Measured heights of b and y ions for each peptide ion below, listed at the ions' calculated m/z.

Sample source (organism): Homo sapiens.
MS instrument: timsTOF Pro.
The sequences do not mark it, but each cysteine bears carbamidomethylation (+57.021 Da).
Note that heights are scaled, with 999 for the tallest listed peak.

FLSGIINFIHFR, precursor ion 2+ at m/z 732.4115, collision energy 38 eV
261.160;999 [b2]
322.187;194 [y2]
348.192;346 [b3]
405.213;339 [b4]
459.246;350 [y3]
518.297;353 [b5]
572.330;678 [y4]
631.381;81 [b6]
719.399;424 [y5]
745.424;39 [b7]
833.442;667 [y6]
892.493;39 [b8]
946.526;819 [y7]
1059.610;35 [y8]
1116.631;166 [y9]
1203.663;434 [y10]
1316.747;71 [y11]

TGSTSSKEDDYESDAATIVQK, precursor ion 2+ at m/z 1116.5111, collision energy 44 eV
347.156;218 [b4]
374.240;999 [y3]
434.188;427 [b5]
487.324;227 [y4]
588.372;481 [y5]
649.315;672 [b7]
659.409;91 [y6]
730.446;463 [y7]
778.358;100 [b8]
845.473;445 [y8]
893.385;536 [b9]
1008.412;100 [b10]
1171.475;390 [b11]
1300.518;291 [b12]
1339.638;182 [y12]

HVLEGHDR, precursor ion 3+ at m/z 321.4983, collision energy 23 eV
237.135;526 [b2]
350.219;870 [b3]
427.205;279 [y3]
479.261;601 [b4]
484.226;623 [y4]
613.269;999 [y5]
726.353;365 [y6]

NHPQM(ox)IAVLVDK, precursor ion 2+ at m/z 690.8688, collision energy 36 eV
252.109;810 [b2]
262.140;999 [y2]
349.162;689 [b3]
361.208;551 [y3]
474.292;603 [y4]
477.220;258 [b4]
573.361;784 [y5]
624.256;241 [b5]
644.398;362 [y6]
737.340;310 [b6]
757.482;207 [y7]
808.377;327 [b7]
904.517;422 [y8]
907.445;379 [b8]
1020.530;344 [b9]
1119.598;491 [b10]
1129.629;784 [y10]

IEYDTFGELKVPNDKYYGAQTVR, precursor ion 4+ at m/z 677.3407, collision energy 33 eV
243.134;607 [b2]
274.187;467 [y2]
375.235;458 [y3]
574.331;233 [y5]
600.804;999 [y10++]
622.272;215 [b5]
631.352;971 [y6]
696.856;691 [b12++]
706.352;672 [y12++]
755.886;625 [y13++]
794.416;476 [y7]
819.934;672 [y14++]
876.476;625 [y15++]
957.479;215 [y8]
969.508;224 [y17++]
1085.574;625 [y9]
1093.566;439 [y19++]
1266.618;504 [b22++]

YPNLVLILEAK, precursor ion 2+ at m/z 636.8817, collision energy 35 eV
375.166;985 [b3]
460.277;594 [y4]
488.250;364 [b4]
573.361;526 [y5]
587.319;607 [b5]
686.445;999 [y6]
700.403;716 [b6]
785.513;135 [y7]
898.597;351 [y8]
926.571;810 [b8]
1012.640;486 [y9]
1109.693;837 [y10]

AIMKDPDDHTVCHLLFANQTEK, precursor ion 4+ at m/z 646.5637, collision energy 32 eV
316.169;676 [b3]
377.203;419 [y3]
419.209;723 [y7++]
444.264;561 [b4]
505.262;219 [y4]
512.232;457 [b9++]
559.291;666 [b5]
562.756;590 [b10++]
600.822;999 [y10++]
612.290;95 [b11++]
619.305;799 [y5]
680.838;542 [y11++]
690.342;590 [y6]
692.305;875 [b12++]
730.372;447 [y12++]
760.835;799 [b13++]
771.371;599 [b7]
817.377;942 [b14++]
837.410;647 [y7]
886.398;124 [b8]
906.939;323 [y15++]
950.494;989 [y8]
982.971;428 [b17++]
1012.978;124 [y17++]
1023.456;285 [b9]
1063.578;238 [y9]
1070.492;438 [y18++]
1134.539;105 [y19++]
1200.637;247 [y10]
1223.573;438 [b11]

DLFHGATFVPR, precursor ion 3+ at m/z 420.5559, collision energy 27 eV
272.172;999 [y2]
371.240;496 [y3]
513.246;683 [b4]
518.309;646 [y4]
570.267;473 [b5]
619.356;383 [y5]
641.304;496 [b6]
690.393;308 [y6]
742.352;451 [b7]
747.415;421 [y7]

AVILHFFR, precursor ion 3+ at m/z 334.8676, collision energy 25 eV
303.661;681 [y4++]
322.187;999 [y2]
360.203;226 [y5++]
469.256;396 [y3]
606.315;539 [y4]
719.399;295 [y5]
832.483;304 [y6]